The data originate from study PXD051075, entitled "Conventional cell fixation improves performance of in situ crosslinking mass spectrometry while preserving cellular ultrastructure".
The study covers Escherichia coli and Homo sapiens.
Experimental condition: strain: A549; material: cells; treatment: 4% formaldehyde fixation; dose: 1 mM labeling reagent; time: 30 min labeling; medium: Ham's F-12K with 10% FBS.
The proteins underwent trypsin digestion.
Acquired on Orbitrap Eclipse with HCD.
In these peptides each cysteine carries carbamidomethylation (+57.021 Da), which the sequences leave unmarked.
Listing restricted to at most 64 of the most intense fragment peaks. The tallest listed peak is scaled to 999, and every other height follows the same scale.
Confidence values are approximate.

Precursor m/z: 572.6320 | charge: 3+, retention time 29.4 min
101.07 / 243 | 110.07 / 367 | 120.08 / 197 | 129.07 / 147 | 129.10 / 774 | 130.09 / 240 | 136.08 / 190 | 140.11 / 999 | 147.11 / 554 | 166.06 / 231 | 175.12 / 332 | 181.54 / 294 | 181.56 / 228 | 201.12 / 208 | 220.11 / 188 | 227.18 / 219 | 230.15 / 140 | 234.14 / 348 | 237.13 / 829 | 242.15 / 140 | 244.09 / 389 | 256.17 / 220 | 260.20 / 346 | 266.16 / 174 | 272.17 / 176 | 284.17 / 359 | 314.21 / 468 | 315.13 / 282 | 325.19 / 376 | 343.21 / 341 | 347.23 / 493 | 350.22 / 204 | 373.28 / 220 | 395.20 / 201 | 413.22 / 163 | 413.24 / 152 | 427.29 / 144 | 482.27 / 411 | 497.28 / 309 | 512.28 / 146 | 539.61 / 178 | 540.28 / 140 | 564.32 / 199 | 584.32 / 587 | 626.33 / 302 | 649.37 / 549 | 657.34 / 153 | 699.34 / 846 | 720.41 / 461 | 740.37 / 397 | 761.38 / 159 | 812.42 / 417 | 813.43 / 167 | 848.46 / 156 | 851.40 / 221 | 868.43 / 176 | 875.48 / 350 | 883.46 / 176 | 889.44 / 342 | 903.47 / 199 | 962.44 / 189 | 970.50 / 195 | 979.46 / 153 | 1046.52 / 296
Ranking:
1. VHLDK[Propionyl]AQQNNVEHK (0.90)
Mods: propionylation on K5
Chemical formula: C73H118N24O24
Error: -0.5 ppm
Share of listed intensity explained: 38%
Backbone bonds with an ion: 12 of 13
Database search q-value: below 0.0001
From protein: Small ribosomal subunit protein eS7 (RPS7, P62081)
Residues: 156-169
Protein's organism: Homo sapiens
Peak labels:
| m/z | ion |
|---|---|
| 147.11 | y(1) |
| 284.17 | y(2) |
| 413.22 | y(3) |
| 512.28 | y(4) |
| 626.33 | y(5) |
| 740.37 | y(6) |
| 868.43 | y(7) |
| 539.61 | y(13)+++ |
| 237.13 | b(2) |
| 350.22 | b(3) |
| 649.37 | b(5) |
| 325.19 | b(5)++ |
| 720.41 | b(6) |
| 848.46 | b(7) |
| 129.10 | y(1)-H2O |
| 130.09 | y(1)-NH3 |
| 266.16 | y(2)-H2O |
| 395.20 | y(3)-H2O |
| 851.40 | y(7)-NH3 |
| 979.46 | y(8)-NH3 |
| 413.24 | internal-LDK[Propionyl] |
| 101.07 | immonium Q |
| 110.07 | immonium H |